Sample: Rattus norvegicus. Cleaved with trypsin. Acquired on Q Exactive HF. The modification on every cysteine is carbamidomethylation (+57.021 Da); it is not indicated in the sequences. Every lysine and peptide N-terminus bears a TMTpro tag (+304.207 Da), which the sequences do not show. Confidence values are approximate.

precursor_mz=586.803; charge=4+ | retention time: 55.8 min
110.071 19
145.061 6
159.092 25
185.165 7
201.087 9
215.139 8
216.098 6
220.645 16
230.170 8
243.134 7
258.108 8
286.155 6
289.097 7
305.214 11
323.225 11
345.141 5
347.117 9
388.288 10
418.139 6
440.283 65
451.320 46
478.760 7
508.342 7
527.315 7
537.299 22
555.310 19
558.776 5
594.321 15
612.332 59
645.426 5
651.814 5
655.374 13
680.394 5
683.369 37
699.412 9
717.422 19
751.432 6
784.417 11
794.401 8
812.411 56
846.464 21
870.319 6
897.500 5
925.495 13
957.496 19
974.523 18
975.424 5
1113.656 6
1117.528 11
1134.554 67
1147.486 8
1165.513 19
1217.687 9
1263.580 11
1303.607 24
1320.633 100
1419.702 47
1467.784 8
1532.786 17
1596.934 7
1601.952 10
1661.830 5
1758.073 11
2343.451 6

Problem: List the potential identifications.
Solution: YSGAELVWCQEEHK
Chance of being right: 0.99

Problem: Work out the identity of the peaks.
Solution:
mz,ion
451.320,y1 +K
717.422,y3 +EH
846.464,y4 +E
974.523,y5 +Q
1134.554,y6 +C
1320.633,y7 +W
1419.702,y8 +V
1532.786,y9 +L
1661.830,y10 +E
555.310,b2 +YS
612.332,b3 +G
683.369,b4 +A
812.411,b5 +E
925.495,b6 +L
699.412,y3-H2O
957.496,y5-NH3
478.760,y5-H2O^2
1117.528,y6-NH3
558.776,y6-H2O^2
1303.607,y7-NH3
651.814,y7-H2O^2
537.299,b2-H2O
594.321,b3-H2O
794.401,b5-H2O
440.283,a1
527.315,a2
655.374,a4
784.417,a5
897.500,a6
145.061,internal SG
201.087,internal AE
215.139,internal EL-CO
216.098,internal SGA
243.134,internal EL
258.108,internal QE
286.155,internal VW
289.097,internal CQ
345.141,internal SGAE
347.117,internal WC
418.139,internal CQE
110.071,immonium H
159.092,immonium W
305.214,tag ion

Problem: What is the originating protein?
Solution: 2-oxoglutarate dehydrogenase-like, mitochondrial (Ogdhl, D3ZQD3), residues 934 to 947.

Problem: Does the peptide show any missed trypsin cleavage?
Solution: None.